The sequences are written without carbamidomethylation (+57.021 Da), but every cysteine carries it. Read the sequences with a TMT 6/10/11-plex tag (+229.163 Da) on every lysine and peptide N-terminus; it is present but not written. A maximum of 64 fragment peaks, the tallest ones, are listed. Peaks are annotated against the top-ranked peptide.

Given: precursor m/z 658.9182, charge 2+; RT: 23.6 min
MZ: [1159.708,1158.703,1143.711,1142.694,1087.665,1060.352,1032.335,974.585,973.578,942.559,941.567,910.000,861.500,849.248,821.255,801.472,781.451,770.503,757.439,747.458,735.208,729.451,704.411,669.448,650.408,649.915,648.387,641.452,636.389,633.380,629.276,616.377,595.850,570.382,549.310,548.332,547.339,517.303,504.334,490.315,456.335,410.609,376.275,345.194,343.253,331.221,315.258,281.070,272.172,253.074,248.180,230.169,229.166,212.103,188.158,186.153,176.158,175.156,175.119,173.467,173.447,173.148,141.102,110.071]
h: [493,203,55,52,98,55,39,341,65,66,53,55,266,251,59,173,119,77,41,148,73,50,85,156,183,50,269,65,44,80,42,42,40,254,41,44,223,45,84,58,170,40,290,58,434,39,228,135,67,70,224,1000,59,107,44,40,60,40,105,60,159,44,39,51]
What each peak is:
m/z 230.169: whole tag
m/z 343.253: b1
m/z 974.585: y7
m/z 376.275: y1
m/z 648.387: y4
m/z 861.500: y6
m/z 570.382: b3
m/z 315.258: a1
m/z 547.339: y3
m/z 650.408: prec-NH3^2
m/z 456.335: b2
m/z 669.448: b4
m/z 747.458: y5
m/z 770.503: b5
m/z 641.452: a4
m/z 490.315: y2
m/z 941.567: b7
m/z 649.915: prec-H2O^2
m/z 729.451: y5-H2O
Likeliest peptide: ILNVTGNK (99%)
Calculated monoisotopic mass: 1315.8229 Da | Explained intensity: 53% | Bonds covered: 7 of 7 | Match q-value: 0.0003 | Precursor neutral mass: 1315.822 Da

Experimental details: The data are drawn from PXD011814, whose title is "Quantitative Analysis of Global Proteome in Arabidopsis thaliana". The sample was prepared from Arabidopsis thaliana. Experimental condition: material: seedling. The digestion used trypsin. Run on Q Exactive, fragmented with HCD.